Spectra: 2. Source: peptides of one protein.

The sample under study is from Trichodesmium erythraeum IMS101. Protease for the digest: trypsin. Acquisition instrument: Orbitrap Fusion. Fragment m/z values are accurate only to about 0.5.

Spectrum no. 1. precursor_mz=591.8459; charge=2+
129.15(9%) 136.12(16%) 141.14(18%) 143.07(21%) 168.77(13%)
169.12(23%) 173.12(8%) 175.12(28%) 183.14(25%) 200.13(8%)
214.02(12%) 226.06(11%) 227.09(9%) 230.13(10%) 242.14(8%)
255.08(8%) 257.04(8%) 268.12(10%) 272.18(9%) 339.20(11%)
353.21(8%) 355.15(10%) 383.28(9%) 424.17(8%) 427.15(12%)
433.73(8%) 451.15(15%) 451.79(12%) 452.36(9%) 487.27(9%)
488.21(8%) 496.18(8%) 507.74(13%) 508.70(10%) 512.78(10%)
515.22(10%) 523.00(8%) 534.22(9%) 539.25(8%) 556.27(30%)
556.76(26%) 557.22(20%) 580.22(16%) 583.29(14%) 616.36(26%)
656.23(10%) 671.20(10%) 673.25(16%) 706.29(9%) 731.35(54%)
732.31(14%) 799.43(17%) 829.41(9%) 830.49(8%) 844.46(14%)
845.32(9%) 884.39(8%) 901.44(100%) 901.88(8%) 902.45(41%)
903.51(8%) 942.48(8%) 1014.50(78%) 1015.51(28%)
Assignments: y8 901.44 | y9 1014.50 | y6 731.35 | y10++ 556.27 | y9 M+1 1015.51 | y1 175.12 | y5 616.36 | b2 169.12 | a2 141.14 | y6 M+1 732.31 | y7 844.46 | y9++ 507.74 | b4 339.20 | y4 487.27 | y7 M+1 845.32 | a5 424.17
Peptide call: APLGLDEAIKR, 0.99

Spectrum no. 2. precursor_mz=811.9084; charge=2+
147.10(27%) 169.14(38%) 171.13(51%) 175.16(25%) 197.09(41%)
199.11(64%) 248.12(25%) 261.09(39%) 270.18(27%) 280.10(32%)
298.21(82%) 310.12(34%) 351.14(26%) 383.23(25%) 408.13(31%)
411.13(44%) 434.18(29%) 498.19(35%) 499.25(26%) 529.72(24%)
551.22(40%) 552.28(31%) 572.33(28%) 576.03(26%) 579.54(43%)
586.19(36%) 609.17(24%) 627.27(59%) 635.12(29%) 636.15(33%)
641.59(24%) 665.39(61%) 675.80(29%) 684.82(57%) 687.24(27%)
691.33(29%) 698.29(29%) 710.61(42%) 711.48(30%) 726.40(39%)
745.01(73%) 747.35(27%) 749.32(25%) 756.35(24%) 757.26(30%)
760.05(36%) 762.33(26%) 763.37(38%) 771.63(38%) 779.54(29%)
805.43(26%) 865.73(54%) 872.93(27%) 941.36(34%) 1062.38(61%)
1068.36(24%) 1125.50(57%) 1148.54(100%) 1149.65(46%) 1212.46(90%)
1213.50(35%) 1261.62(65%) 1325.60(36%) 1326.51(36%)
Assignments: y11 1212.46 | b3 298.21 | b2 199.11 | b7-H2O 665.39 | y5 627.27 | y10 1125.50 | a2 171.13 | b4 411.13 | y12 M+1 1326.51 | y12 1325.60 | y11 M+1 1213.50 | y4 or b5 498.19 | b3-H2O 280.10 | y6 698.29 | y1 147.10 | a3 270.18 | y3 351.14 | a4 383.23 | y9 1068.36 | y5-H2O 609.17
Peptide call: TPVLSGQELAEM(+15.99)GFK, 0.99

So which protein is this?
2-methylisocitrate lyase (Tery_4268, Q10WV9).

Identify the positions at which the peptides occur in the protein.
APLGLDEAIKR (159-169), TPVLSGQELAEMGFK (214-228).

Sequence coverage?
The peptides cover 26 of the 291 residues, i.e. 9%.